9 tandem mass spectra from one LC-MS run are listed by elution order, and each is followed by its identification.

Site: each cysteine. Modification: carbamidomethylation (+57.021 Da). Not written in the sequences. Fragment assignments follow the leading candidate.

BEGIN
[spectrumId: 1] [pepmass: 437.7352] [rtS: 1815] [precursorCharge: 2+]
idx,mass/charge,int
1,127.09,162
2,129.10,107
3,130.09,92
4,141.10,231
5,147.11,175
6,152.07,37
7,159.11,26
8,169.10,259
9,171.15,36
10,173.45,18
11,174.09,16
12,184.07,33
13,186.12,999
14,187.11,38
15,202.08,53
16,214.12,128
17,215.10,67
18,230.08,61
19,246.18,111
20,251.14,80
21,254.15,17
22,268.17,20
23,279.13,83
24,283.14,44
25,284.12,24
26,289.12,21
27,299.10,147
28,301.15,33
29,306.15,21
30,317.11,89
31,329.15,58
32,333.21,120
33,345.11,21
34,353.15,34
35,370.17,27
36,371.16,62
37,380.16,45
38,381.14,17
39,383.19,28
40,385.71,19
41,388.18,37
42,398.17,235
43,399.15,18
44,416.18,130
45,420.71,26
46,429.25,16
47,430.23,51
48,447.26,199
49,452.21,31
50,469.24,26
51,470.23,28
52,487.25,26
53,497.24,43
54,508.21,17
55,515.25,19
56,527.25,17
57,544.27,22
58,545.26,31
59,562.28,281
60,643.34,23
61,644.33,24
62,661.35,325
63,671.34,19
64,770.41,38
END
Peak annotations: 147.11 y1, 246.18 y2, 333.21 y3, 447.26 y4, 562.28 y5, 661.35 y6, 214.12 b2, 129.10 y1-H2O, 130.09 y1-NH3, 429.25 y4-H2O, 430.23 y4-NH3, 544.27 y5-H2O, 545.26 y5-NH3, 643.34 y6-H2O, 644.33 y6-NH3, 186.12 a2, 159.11 internal SV-CO, 169.10 internal SV-H2O, 174.09 internal NS-CO, 184.07 internal NS-H2O, 187.11 internal SV, 202.08 internal NS, 215.10 internal VD, 230.08 internal DN, 283.14 internal NSV-H2O, 299.10 internal DNS-H2O, 301.15 internal NSV, 317.11 internal DNS, 329.15 internal VDN, 416.18 internal VDNS
Potential peptides:
1. NVVDNSVK (confidence 0.99)

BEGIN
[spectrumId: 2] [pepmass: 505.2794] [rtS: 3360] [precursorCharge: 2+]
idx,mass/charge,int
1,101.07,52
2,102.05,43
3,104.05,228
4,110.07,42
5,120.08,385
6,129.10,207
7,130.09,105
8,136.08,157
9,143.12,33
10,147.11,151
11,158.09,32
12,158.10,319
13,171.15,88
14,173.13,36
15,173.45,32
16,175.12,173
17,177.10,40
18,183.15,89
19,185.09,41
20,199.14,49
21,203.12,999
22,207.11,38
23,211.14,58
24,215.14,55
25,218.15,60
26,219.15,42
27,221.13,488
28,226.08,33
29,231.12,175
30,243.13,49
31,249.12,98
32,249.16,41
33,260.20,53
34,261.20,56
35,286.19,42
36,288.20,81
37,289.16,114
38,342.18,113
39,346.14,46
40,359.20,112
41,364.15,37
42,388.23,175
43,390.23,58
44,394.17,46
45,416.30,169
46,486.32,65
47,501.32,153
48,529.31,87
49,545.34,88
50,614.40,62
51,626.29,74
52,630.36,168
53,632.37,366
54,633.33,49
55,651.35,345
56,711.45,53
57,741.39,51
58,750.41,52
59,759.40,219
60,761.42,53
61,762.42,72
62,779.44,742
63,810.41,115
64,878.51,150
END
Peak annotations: 147.11 y1, 416.30 y3, 545.34 y4, 632.37 y5, 779.44 y6, 390.23 y6++, 878.51 y7, 231.12 b2, 129.10 y1-H2O, 130.09 y1-NH3, 286.19 y2-NH3, 762.42 y6-NH3, 203.12 a2, 215.14 internal EL-CO, 243.13 internal EL, 346.14 internal FSE-H2O, 364.15 internal FSE, 102.05 immonium E, 104.05 immonium M, 120.08 immonium F
Potential peptides:
1. MVFSELRK (confidence 0.99)

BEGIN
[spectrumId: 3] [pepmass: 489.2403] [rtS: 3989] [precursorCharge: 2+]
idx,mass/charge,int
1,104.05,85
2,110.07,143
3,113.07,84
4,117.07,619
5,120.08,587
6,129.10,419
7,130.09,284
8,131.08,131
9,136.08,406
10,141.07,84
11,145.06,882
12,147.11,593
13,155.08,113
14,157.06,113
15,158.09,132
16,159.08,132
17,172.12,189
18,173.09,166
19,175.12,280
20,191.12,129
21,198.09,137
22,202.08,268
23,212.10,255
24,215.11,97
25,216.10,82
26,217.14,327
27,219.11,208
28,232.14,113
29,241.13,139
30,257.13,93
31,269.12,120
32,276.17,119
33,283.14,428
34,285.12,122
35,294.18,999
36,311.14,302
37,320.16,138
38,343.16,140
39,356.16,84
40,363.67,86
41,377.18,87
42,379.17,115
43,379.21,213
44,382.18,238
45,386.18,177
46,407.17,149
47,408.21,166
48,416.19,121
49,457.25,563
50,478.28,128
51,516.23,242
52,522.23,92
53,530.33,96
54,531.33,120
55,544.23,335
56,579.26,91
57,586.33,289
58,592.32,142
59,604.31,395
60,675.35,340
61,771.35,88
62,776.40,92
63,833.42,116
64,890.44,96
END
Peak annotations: 147.11 y1, 294.18 y2, 457.25 y3, 604.31 y4, 675.35 y5, 776.40 y6, 833.42 y7, 890.44 y8, 145.06 b2, 202.08 b3, 129.10 y1-H2O, 130.09 y1-NH3, 276.17 y2-H2O, 408.21 y7-H2O++, 285.12 b4-H2O, 356.16 b5-H2O, 117.07 a2, 131.08 internal GT-CO, 141.07 internal GT-H2O, 155.08 internal TA-H2O, 159.08 internal GT, 173.09 internal TA, 191.12 internal AF-CO, 198.09 internal GGT-H2O, 216.10 internal GGT, 219.11 internal AF, 283.14 internal FY-CO, 311.14 internal FY, 320.16 internal TAF, 377.18 internal GTAF, 382.18 internal AFY, 120.08 immonium F, 136.08 immonium Y
Potential peptides:
1. SGGTAFYFK (confidence 0.99)

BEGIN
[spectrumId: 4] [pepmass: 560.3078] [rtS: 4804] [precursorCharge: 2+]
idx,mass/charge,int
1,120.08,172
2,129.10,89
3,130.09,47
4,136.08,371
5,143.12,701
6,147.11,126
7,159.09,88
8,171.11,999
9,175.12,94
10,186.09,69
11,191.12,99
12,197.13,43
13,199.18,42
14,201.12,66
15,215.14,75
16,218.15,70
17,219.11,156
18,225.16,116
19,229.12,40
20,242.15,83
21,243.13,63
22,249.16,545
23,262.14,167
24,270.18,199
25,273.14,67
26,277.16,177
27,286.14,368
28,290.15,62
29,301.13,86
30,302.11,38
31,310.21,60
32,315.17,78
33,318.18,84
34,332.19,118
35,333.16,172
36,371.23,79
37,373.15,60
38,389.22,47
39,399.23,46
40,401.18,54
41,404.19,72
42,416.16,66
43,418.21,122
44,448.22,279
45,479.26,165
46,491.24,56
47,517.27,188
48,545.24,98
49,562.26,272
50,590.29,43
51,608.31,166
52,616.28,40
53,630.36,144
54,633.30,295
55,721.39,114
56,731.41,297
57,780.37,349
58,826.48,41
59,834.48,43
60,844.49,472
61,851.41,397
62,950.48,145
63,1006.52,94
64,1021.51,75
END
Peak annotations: 147.11 y1, 218.15 y2, 332.19 y3, 479.26 y4, 608.31 y5, 721.39 y6, 834.48 y7, 1006.52 y9, 171.11 b2, 286.14 b3, 399.23 b4, 129.10 y1-H2O, 130.09 y1-NH3, 201.12 y2-NH3, 315.17 y3-NH3, 143.12 a2, 371.23 a4, 333.16 internal FNA, 120.08 immonium F
Potential peptides:
1. IGDLIEFNAK (confidence 0.99)
Looks chimeric with: VAVAFANWDK (2+, m/z 560.79): 262.14 y2, 270.18 b3, 448.22 y3, 562.26 y4, 633.30 y5, 780.37 y6, 851.41 y7, 950.48 y8, 1021.51 y9

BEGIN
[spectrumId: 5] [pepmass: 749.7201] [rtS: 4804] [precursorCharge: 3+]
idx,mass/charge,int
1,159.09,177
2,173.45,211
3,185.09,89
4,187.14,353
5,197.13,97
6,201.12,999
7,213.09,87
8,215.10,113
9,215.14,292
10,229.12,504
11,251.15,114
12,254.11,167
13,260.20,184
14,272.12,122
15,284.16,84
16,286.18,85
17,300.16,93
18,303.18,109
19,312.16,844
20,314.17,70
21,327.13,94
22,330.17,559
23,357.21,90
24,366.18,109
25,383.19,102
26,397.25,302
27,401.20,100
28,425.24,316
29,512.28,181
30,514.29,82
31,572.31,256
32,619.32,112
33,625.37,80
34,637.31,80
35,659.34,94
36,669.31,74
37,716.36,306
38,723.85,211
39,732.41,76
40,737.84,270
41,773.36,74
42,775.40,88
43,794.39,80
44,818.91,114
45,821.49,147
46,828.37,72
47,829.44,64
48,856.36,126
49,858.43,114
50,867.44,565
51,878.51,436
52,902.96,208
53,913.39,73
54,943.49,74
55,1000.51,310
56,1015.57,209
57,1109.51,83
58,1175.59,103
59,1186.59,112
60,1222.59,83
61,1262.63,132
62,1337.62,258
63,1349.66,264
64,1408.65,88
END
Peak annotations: 260.20 y2, 397.25 y3, 512.28 y4, 625.37 y5, 821.49 y7, 878.51 y8, 1015.57 y9, 1175.59 y10, 1262.63 y11, 1349.66 y12, 775.40 y14++, 818.91 y15++, 867.44 y16++, 902.96 y17++, 229.12 b2, 330.17 b3, 514.29 b5, 858.43 y16-H2O++, 312.16 b3-H2O, 425.24 b4-H2O, 1408.65 b14-H2O, 201.12 a2, 185.09 internal PS, 187.14 internal LT-CO, 197.13 internal PV, 215.14 internal LT, 251.15 internal HI, 254.11 internal PSS-H2O, 272.12 internal PSS, 286.18 internal TLA, 366.18 internal IDH
Potential peptides:
1. DLTLAPSSLSSCHGPVIDHIK (confidence 0.99)
Looks chimeric with: VDVWGNIGSPNDVK (2+, m/z 750.38): 215.10 b2, 314.17 b3, 572.31 y5, 659.34 y6, 716.36 y7, 829.44 y8, 943.49 y9, 1000.51 y10, 1186.59 y11

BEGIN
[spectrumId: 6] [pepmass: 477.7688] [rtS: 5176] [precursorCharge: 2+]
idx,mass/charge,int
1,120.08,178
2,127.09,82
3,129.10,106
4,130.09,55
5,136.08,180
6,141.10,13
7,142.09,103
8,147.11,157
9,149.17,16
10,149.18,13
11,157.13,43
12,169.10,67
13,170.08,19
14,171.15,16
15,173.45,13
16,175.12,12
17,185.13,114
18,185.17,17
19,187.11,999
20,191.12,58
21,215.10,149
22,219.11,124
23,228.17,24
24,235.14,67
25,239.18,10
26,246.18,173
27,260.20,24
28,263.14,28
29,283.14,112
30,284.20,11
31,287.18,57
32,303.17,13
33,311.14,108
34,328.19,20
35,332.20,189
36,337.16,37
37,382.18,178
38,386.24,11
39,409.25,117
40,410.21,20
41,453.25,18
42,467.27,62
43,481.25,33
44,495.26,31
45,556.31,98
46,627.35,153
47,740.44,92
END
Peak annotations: 147.11 y1, 246.18 y2, 409.25 y3, 556.31 y4, 627.35 y5, 740.44 y6, 215.10 b2, 328.19 b3, 129.10 y1-H2O, 130.09 y1-NH3, 228.17 y2-H2O, 187.11 a2, 157.13 internal IA-CO, 185.13 internal IA, 191.12 internal AF-CO, 219.11 internal AF, 235.14 internal YV-CO, 263.14 internal YV, 283.14 internal FY-CO, 284.20 internal VIA, 311.14 internal FY, 332.20 internal IAF, 382.18 internal AFY, 410.21 internal FYV, 481.25 internal AFYV, 495.26 internal IAFY, 120.08 immonium F, 136.08 immonium Y
Potential peptides:
1. DVIAFYVK (confidence 0.99)

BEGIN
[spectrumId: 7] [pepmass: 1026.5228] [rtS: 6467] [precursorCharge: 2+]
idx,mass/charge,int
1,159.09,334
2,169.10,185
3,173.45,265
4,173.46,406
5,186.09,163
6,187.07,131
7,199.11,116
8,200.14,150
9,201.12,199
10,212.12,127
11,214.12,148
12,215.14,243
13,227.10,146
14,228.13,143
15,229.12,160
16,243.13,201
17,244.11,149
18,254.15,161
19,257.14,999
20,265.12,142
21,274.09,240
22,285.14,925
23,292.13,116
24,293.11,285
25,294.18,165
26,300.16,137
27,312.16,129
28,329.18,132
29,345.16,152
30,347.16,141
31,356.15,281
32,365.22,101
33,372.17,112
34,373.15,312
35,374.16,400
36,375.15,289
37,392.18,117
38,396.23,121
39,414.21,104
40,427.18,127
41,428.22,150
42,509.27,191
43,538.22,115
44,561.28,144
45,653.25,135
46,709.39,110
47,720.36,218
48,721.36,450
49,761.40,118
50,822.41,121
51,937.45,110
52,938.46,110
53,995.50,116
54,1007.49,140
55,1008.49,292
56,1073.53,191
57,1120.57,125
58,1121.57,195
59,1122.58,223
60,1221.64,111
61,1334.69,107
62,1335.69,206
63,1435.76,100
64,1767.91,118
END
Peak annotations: 509.27 y4, 709.39 y6, 1073.53 y9, 1767.91 y15, 285.14 b2, 200.14 y2-H2O, 201.12 y2-NH3, 329.18 y3-NH3, 257.14 a2, 396.23 internal PAIN, 414.21 internal INW, 159.09 immonium W
Potential peptides:
1. HFPAINWLNSYSLYQAK (confidence 0.90)

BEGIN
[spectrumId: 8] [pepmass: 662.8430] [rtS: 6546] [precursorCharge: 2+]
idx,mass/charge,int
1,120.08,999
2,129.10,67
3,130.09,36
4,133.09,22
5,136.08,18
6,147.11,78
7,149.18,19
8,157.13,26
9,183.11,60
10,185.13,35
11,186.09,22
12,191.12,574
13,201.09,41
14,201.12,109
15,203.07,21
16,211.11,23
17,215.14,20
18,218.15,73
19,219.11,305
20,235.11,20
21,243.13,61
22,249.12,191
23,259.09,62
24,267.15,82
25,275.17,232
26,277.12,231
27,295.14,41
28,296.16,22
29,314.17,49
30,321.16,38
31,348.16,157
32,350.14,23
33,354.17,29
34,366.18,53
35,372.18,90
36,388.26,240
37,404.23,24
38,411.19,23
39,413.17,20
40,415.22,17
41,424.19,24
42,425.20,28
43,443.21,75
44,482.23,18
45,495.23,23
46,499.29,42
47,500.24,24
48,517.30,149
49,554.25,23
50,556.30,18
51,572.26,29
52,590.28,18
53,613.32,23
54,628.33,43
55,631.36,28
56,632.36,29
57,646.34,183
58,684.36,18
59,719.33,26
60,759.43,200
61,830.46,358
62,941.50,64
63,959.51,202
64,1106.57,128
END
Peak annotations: 147.11 y1, 218.15 y2, 275.17 y3, 388.26 y4, 517.30 y5, 646.34 y6, 759.43 y7, 830.46 y8, 959.51 y9, 1106.57 y10, 219.11 b2, 366.18 b3, 495.23 b4, 129.10 y1-H2O, 130.09 y1-NH3, 201.12 y2-NH3, 499.29 y5-H2O, 628.33 y6-H2O, 941.50 y9-H2O, 191.12 a2, 157.13 internal AL-CO, 185.13 internal AL, 201.09 internal EA, 215.14 internal LE-CO, 243.13 internal LE, 249.12 internal FE-CO, 259.09 internal EE, 267.15 internal FF-CO, 277.12 internal FE, 295.14 internal FF, 296.16 internal EAL-H2O, 314.17 internal EAL, 348.16 internal FEA, 354.17 internal LEE-H2O, 372.18 internal LEE, 424.19 internal FFE, 443.21 internal EALE, 120.08 immonium F
Potential peptides:
1. AFFEALEELGAK (confidence 0.99)

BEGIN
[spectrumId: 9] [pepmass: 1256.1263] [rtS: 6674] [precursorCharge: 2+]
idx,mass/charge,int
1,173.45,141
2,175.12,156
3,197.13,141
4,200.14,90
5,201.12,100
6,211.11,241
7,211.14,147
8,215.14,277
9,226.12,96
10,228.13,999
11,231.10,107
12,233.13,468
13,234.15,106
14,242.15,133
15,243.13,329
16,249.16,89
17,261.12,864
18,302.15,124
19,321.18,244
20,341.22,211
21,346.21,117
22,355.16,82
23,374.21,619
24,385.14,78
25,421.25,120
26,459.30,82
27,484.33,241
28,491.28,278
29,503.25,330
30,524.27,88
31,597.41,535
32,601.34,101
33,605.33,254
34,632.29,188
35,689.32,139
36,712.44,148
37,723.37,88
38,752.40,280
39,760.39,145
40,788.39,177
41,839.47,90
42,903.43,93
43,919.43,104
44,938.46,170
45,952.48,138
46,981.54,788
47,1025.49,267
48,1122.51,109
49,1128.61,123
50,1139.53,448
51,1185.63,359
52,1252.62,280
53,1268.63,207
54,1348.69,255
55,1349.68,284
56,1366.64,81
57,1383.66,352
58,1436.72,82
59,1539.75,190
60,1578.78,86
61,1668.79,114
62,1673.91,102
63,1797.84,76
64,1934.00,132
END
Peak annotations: 234.15 y2, 321.18 y3, 491.28 y5, 605.33 y6, 752.40 y7, 938.46 y9, 1025.49 y10, 1139.53 y11, 1252.62 y12, 1383.66 y13, 1539.75 y15, 1668.79 y16, 1797.84 y17, 228.13 b2, 341.22 b3, 601.34 b5, 1122.51 y11-NH3, 1366.64 y13-NH3, 211.11 b2-NH3, 421.25 b4-NH3, 200.14 a2, 374.21 internal LPY, 503.25 internal PYIE, 632.29 internal PYIEE, 689.32 internal PYIEEG
Potential peptides:
1. VQLPYIEEGVMINSGEFNGLSSK (confidence 0.99)

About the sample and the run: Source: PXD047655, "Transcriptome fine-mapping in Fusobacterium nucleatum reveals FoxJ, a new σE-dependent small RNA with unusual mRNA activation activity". Sample origin: Fusobacterium nucleatum subsp. nucleatum ATCC 23726. Sample conditions: strain: ATCC 23726; material: cells; genome: NZ_CP028109.1. Digestion was done with trypsin. Fragmentation was carried out by HCD, with Orbitrap Fusion as the instrument.